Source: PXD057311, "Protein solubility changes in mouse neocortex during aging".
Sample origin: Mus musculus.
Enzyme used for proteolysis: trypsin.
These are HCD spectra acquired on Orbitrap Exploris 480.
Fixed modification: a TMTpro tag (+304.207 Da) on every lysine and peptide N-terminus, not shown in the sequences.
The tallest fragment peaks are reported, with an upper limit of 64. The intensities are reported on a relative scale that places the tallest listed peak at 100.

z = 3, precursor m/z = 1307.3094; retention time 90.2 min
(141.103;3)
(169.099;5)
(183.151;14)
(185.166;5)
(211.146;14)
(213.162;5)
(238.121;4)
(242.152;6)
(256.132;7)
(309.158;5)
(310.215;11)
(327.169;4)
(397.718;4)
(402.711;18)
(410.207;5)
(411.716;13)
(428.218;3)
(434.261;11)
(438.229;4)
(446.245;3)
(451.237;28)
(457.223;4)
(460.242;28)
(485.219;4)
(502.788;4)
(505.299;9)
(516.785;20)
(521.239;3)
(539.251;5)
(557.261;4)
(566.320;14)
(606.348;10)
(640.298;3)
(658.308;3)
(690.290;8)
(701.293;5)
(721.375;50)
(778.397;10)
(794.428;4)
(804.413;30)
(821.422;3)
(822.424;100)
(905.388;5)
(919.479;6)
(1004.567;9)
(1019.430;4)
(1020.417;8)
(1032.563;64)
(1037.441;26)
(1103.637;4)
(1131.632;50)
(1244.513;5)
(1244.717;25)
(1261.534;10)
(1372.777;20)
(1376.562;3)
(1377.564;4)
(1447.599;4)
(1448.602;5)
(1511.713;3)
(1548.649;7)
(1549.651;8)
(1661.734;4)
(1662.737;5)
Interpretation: EATDTPIVIQPASATETTQLTADSHPSYHTDGFN (prob. 99%)
Modified residues: only the fixed ones
Molecular formula: C163[13C]7H260N42[15N]2O62
Calculated monoisotopic mass: 3918.8720 Da
Mass error: +8.8 ppm
Share of listed intensity explained: 76%
Bonds covered: 17 of 33
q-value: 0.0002
Organism: Mus musculus
Precursor neutral mass: 3918.906 Da
Residues whose order the peaks leave open: P11-Q19, S24-H25, P26-Y28, H29-N34
Interpreted peaks:
690.290 → y6
1037.441 → y9
1261.534 → y11
1376.562 → y12
1447.599 → y13
1548.649 → y14
1661.734 → y15
434.261 → b1
505.299 → b2
606.348 → b3
721.375 → b4
822.424 → b5
919.479 → b6
1032.563 → b7
1131.632 → b8
1244.717 → b9
1372.777 → b10
1019.430 → y9-H2O
1020.417 → y9-NH3
1244.513 → y11-NH3
804.413 → b5-H2O
794.428 → a5
1004.567 → a7
1103.637 → a8
141.103 → int. PA-CO
169.099 → int. PA
183.151 → int. PI-CO
185.166 → int. IV-CO
211.146 → int. PI
213.162 → int. IV
238.121 → int. PAS-H2O
242.152 → int. IQ
256.132 → int. PAS
310.215 → int. PIV
327.169 → int. PASA
428.218 → int. PASAT
485.219 → int. HPSY
557.261 → int. PASATE
701.293 → int. PSYHTD
1377.564 → y12 iso1
1448.602 → y13 iso1
1549.651 → y14 iso1
1662.737 → y15 iso1